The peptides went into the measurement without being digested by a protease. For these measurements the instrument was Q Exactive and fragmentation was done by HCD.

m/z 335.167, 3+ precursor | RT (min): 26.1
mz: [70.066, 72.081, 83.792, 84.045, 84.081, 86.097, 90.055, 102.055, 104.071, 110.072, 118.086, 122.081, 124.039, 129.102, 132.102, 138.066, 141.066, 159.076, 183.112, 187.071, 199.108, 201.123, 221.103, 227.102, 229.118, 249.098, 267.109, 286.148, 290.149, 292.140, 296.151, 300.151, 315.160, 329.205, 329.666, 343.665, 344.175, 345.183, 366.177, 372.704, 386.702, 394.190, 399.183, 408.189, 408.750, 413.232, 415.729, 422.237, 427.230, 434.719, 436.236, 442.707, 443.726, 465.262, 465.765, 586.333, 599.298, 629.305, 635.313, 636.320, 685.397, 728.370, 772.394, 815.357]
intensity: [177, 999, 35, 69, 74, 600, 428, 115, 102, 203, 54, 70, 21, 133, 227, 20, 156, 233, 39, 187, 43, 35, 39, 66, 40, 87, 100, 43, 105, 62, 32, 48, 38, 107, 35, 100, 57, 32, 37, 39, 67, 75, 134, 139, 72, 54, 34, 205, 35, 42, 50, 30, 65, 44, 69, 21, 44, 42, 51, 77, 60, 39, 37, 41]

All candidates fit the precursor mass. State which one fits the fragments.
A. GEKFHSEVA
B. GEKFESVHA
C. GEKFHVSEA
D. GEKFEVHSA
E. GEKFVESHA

Pick A, GEKFHSEVA.

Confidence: very high, 99%
Fragment matches:
ion	m/z
y1	90.055
b2	187.071
b3	315.160
b5	599.298
b5++	300.151
b6++	343.665
b7	815.357
b7++	408.189
b7-H2O++	399.183
a2	159.076
int. KFH	413.232
V immonium	72.081
E-H2O immonium	84.045
K-NH3 immonium	84.081
E immonium	102.055
H immonium	110.072